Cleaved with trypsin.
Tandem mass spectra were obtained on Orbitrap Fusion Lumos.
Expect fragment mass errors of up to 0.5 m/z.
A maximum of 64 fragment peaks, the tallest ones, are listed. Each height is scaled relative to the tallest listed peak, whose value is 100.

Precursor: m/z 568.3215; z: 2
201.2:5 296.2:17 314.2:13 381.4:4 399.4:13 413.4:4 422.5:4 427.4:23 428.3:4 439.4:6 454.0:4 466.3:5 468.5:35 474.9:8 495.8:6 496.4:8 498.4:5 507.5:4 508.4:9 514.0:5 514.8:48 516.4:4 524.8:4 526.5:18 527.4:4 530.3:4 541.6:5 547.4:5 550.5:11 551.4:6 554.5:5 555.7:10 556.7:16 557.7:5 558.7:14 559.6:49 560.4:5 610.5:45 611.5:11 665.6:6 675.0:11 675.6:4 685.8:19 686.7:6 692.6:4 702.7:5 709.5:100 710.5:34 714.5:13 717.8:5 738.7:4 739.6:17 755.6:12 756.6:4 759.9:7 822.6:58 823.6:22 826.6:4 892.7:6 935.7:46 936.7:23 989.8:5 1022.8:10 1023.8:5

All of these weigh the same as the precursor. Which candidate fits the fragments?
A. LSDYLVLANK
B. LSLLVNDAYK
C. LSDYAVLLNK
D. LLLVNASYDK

Answer: B

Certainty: confident
Peak assignments:
y3	381.4
y4	496.4
y5	610.5
y6	709.5
y7	822.6
y8	935.7
y8++	468.5
y9	1022.8
b2	201.2
b3	314.2
b4	427.4
b5	526.5
b7	755.6
b8	826.6
b9	989.8
b3-H2O	296.2
b5-H2O	508.4
a4	399.4
parent-H2O++	559.6
b4 13C	428.3
b5 13C	527.4
y5 13C	611.5
y6 13C	710.5
b7 13C	756.6
y7 13C	823.6
y8 13C	936.7
y9 13C	1023.8